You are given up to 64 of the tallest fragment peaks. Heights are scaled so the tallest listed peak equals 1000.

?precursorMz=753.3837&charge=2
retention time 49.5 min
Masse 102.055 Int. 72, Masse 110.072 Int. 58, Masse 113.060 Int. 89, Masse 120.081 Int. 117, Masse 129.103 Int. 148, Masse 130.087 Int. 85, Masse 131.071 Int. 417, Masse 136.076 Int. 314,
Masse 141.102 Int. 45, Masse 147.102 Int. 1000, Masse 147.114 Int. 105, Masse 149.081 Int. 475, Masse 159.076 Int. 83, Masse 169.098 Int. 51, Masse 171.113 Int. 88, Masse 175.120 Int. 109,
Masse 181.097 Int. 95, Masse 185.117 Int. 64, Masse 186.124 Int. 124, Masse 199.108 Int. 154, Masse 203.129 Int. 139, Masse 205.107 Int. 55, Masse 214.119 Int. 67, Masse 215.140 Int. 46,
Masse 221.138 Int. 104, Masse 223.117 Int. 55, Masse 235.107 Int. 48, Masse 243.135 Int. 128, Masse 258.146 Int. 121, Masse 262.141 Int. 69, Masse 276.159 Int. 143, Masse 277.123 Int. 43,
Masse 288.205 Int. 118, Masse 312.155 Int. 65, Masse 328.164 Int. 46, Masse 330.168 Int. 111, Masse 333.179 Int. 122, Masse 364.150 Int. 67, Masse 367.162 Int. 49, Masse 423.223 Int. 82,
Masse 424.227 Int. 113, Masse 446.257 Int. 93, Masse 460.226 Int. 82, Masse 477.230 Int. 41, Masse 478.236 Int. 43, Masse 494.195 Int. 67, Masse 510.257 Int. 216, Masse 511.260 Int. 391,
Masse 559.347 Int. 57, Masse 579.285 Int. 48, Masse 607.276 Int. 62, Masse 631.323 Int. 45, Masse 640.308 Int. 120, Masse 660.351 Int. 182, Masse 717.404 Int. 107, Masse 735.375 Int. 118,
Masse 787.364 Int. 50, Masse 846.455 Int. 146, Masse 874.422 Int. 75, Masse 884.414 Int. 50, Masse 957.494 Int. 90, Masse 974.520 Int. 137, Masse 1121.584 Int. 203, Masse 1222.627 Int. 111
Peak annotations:
- 1121.58: y10
- 660.35: y12(2+)
- 129.10: y1-H2O
- 846.46: y8
- 974.52: y9
- 333.18: y3
- 120.08: F immonium
- 1222.63: y11
- 717.40: y7
- 147.11: y1
- 446.26: y4
- 957.49: y9-NH3
- 130.09: y1-NH3
- 159.08: a2
- 102.06: E immonium
- 262.14: y2
- 559.35: y5
- 367.16: b4-H2O
Sequence: DAPTFQESALIADK (prob. 0.99)
PTMs: none | Precursor mass error: +7.9 ppm | Explained intensity: 25% | Backbone bonds with an ion: 11 of 13 | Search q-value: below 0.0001 | Organism: Saccharomyces cerevisiae | Measured neutral mass: 1504.753 Da | Stretches of unproven order: D1-A2, S8-A9

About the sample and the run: The sample is from Saccharomyces cerevisiae. Experimental condition: material: mitochondria; genotype: wild type; method: Orbitrap Exploris 480, DDA positive mode. The digestion used trypsin. Fragmentation | HCD.